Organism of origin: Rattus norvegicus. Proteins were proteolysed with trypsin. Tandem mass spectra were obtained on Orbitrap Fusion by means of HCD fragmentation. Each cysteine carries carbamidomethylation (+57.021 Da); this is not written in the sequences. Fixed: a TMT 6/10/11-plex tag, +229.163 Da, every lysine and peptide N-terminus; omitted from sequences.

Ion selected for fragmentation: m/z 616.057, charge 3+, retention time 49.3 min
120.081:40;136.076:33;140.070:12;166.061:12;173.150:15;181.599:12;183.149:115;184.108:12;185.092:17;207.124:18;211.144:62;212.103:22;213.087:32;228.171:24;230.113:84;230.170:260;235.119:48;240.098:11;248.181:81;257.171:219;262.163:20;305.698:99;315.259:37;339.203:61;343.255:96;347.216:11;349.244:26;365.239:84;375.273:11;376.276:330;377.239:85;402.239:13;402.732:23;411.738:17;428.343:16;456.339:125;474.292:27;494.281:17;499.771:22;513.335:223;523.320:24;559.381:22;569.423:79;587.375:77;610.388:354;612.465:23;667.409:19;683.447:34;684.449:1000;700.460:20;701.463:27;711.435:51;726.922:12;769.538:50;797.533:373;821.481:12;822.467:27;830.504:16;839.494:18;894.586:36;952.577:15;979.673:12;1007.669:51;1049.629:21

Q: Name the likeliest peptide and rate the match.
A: LLLDIPLQTPHK
Probability correct: 99%

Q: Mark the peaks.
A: 183.149 -> internal-IP-CO; 207.124 -> internal-PH-CO; 211.144 -> internal-IP; 212.103 -> internal-QT-H2O; 230.113 -> internal-QT; 230.170 -> cleaved tag; 235.119 -> internal-PH; 257.171 -> y2^2+; 305.698 -> y3^2+; 315.259 -> a1; 339.203 -> internal-PLQ; 343.255 -> b1; 347.216 -> y4-H2O^2+; 376.276 -> y1; 411.738 -> y5-NH3^2+; 428.343 -> a2; 456.339 -> b2; 513.335 -> y2; 569.423 -> b3; 610.388 -> y3; 684.449 -> b4; 711.435 -> y4; 769.538 -> a5; 797.533 -> b5; 821.481 -> y5-H2O; 822.467 -> y5-NH3; 839.494 -> y5; 894.586 -> b6; 952.577 -> y6; 979.673 -> a7; 1007.669 -> b7; 1049.629 -> y7

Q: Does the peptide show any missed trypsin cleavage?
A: Missed sites: 0.

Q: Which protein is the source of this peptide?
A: E3 SUMO-protein ligase RanBP2 (Ranbp2, A0A8I5YC36), residues 2020 to 2031.

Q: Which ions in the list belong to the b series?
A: b1, b2, b3, b4, b5, b6 and b7.

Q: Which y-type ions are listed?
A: y1, y2, y3, y4, y5, y6 and y7.